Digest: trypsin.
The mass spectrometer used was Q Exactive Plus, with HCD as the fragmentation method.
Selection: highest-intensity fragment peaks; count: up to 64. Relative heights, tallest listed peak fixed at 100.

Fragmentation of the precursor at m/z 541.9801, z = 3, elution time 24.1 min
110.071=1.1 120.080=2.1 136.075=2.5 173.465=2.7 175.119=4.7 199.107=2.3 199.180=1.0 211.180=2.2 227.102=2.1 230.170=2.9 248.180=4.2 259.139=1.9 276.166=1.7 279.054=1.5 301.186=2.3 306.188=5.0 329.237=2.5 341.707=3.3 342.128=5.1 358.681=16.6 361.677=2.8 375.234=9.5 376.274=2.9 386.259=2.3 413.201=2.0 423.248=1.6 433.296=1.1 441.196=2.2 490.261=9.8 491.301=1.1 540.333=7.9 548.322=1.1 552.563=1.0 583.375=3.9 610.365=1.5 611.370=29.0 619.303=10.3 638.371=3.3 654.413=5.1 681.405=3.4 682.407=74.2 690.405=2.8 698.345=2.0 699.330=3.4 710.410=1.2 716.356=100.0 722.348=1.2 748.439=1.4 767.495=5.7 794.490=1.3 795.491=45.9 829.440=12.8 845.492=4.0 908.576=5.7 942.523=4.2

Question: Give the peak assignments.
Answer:
  175.119 y1 +R
  276.166 y2 +T
  375.234 y3 +V
  490.261 y4 +D
  619.303 y5 +E
  716.356 y6 +P
  358.681 y6^2
  829.440 y7 +L
  942.523 y8 +L
  329.237 b1 +(+229.16)-V
  386.259 b2 +G
  540.333 b4 +PG
  611.370 b5 +A
  682.407 b6 +A
  795.491 b7 +L
  908.576 b8 +L
  259.139 y2-17
  698.345 y6-18
  699.330 y6-17
  583.375 a5
  654.413 a6
  767.495 a7
  199.107 internal-PE-28
  227.102 internal-PE
  342.128 internal-PED
  441.196 internal-PEDV
  230.170 cleaved tag

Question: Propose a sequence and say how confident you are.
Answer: (+229.16)-VGPGAALLPEDVTR
How sure: 99%